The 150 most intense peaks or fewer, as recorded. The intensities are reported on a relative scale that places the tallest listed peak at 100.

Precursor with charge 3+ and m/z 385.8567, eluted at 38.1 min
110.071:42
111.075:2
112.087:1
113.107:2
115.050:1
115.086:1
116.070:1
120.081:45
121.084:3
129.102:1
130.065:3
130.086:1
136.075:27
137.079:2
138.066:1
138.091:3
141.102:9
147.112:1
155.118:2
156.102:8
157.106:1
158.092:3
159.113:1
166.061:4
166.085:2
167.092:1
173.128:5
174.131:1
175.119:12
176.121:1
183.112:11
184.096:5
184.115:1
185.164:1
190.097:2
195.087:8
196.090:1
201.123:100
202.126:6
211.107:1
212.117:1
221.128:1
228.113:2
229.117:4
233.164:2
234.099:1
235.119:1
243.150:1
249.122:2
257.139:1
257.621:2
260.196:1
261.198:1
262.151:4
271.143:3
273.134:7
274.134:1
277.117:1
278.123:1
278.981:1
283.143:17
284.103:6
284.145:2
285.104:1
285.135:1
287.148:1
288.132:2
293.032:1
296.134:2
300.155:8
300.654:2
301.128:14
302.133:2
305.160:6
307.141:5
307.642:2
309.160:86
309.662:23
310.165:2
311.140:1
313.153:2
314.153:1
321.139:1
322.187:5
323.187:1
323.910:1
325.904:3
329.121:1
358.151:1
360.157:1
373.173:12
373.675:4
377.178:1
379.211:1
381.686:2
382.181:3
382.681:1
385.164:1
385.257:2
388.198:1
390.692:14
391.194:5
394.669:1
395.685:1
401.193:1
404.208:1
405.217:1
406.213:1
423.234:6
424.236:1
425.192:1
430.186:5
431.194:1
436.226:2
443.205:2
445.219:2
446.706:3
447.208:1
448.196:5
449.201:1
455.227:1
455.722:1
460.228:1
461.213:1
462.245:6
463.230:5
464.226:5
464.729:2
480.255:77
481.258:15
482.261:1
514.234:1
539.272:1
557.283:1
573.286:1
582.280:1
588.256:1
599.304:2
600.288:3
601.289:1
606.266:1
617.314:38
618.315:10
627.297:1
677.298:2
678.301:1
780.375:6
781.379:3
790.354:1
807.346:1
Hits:
1. DLFYHGTFR (0.99)
Calculated mass: 1154.5509 Da
Intensity explained: 80%
Bond coverage: 7 of 8
Precursor neutral mass: 1154.548 Da
Order not shown by the fragments: D1-L2
Assignments: 175.119 (y1), 322.187 (y2), 423.234 (y3), 480.255 (y4), 617.314 (y5), 309.160 (y5²⁺), 780.375 (y6), 390.692 (y6²⁺), 464.226 (y7²⁺), 229.117 (b2), 157.106 (y1-H2O), 158.092 (y1-NH3), 305.160 (y2-NH3), 462.245 (y4-H2O), 463.230 (y4-NH3), 599.304 (y5-H2O), 600.288 (y5-NH3), 300.155 (y5-H2O²⁺), 381.686 (y6-H2O²⁺), 382.181 (y6-NH3²⁺), 211.107 (b2-H2O), 201.123 (a2), 167.092 (internal-HG-CO), 195.087 (internal-HG), 221.128 (internal-TF-CO), 249.122 (internal-TF), 273.134 (internal-YH-CO), 278.123 (internal-HGT-H2O), 283.143 (internal-FY-CO), 296.134 (internal-HGT), 301.128 (internal-YH), 311.140 (internal-FY), 358.151 (internal-YHG), 443.205 (internal-HGTF), 448.196 (internal-FYH), 110.071 (imm. H), 112.087 (imm. R-NH3), 120.081 (imm. F), 136.075 (imm. Y), 111.075 (imm. H+i), 121.084 (imm. F+i), 137.079 (imm. Y+i), 176.121 (y1+i), 196.090 (internal-HG+i), 202.126 (a2+i), 284.145 (internal-FY-CO+i), 300.654 (y5-H2O²⁺+i), 302.133 (internal-YH+i), 309.662 (y5²⁺+i), 310.165 (y5²⁺+2i), 323.187 (y2+i), 382.681 (y6-NH3²⁺+i), 391.194 (y6²⁺+i), 424.236 (y3+i), 449.201 (internal-FYH+i), 464.729 (y7²⁺+i), 481.258 (y4+i), 482.261 (y4+2i), 601.289 (y5-NH3+i), 618.315 (y5+i), 781.379 (y6+i)

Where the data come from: Sample conditions: run type: standard. Ions fragmented via HCD. The sample consists of synthetic peptides.